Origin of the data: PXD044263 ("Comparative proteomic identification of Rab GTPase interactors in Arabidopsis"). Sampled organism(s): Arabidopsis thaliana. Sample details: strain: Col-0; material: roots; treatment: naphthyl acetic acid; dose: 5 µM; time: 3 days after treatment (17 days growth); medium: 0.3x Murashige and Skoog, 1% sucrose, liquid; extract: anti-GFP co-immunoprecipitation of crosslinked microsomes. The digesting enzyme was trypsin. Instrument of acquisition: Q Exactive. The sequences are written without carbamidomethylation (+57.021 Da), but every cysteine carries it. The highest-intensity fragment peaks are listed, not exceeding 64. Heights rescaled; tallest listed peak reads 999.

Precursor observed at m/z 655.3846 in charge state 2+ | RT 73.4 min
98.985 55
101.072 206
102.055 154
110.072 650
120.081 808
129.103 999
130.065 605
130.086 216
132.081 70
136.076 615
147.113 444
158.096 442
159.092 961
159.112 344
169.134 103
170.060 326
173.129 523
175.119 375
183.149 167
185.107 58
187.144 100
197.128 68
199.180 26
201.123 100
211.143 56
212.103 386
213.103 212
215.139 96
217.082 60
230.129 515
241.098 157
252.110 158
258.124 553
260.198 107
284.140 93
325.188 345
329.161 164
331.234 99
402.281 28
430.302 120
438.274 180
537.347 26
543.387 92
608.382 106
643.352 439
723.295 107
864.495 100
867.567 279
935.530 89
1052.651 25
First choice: WAANPNILVAIK, 0.99
PTMs: none | Chemical formula: C62H100N16O15 | Calculated mass: 1308.7554 Da | Precursor mass error: -0.6 ppm | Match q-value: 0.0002 | Observed mass: 1308.755 Da
Assignments: 147.113 -> y1, 260.198 -> y2, 331.234 -> y3, 430.302 -> y4, 543.387 -> y5, 867.567 -> y8, 1052.651 -> y10, 258.124 -> b2, 329.161 -> b3, 129.103 -> y1-H2O, 130.086 -> y1-NH3, 230.129 -> a2, 325.188 -> internal PNI, 438.274 -> internal PNIL, 608.382 -> internal PNILVA, 159.092 -> immonium W